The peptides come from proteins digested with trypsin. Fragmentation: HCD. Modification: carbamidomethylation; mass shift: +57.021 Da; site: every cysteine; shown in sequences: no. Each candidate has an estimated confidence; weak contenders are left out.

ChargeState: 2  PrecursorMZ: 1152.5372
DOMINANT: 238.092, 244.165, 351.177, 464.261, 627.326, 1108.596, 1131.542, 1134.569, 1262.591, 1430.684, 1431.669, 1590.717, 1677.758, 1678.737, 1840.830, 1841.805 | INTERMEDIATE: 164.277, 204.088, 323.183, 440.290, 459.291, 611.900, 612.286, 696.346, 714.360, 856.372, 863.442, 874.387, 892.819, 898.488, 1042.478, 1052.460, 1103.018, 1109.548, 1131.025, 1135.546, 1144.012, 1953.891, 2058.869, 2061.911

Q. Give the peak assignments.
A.
ion	m/z
b2	238.09
y2	244.17
a3	323.18
b3	351.18
y4	440.29
b4	464.26
b5	627.33
b6-18	696.35
b6	714.36
b7-18	856.37
b7	874.39
b9	1042.48
y8	1052.46
precursor-17^2	1144.01
y10	1262.59
y12	1430.68
y13	1590.72
y14	1677.76
y15	1840.83
y16	1953.89

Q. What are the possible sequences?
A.
1) [Carbamyl]-GHLLYSCPAPLCEYCPVPK (0.99)

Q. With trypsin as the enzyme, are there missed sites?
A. Zero missed sites.

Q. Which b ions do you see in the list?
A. b2, b3, b4, b5, b6, b7 and b9.